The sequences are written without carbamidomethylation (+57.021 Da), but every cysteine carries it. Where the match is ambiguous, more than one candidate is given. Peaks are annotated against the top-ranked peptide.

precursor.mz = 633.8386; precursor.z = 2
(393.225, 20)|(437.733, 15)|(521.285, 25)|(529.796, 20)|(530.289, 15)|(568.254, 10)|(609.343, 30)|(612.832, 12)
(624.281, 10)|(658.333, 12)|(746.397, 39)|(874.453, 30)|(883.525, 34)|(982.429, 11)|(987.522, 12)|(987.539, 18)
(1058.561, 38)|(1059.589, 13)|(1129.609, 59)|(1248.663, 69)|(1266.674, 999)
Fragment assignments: y5 = 609.343, y6 +H = 746.397, y7 +Q = 874.453, y7^2 = 437.733, y8 +L = 987.539, y9 +A = 1058.561, y9^2 = 529.796, y10 +A = 1129.609, b4 = 393.225, b5 +Q = 521.285, b6 +H = 658.333, p = 1266.674
Suggested sequence: HAALQHSSLFR (confidence 0.99)
Modified residues: none
Theoretical neutral mass: 1265.6629 Da
Mass error: -0.2 ppm
Matched intensity: 87%
Bond coverage: 6 of 10
Precursor neutral mass: 1265.663 Da
Residues the ladder does not order: S7-R11

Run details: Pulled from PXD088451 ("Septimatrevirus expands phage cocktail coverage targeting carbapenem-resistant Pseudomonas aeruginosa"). Proteins extracted in SDT buffer at 95°C, FASP digestion with trypsin, peptides extracted with formic acid/acetonitrile into PEG-preloaded vials; nanoLC (RSLC, 2-column, 108 min) DDA on timsTOF HT. The enzyme used for digestion was trypsin. The instrument used was timsTOF HT.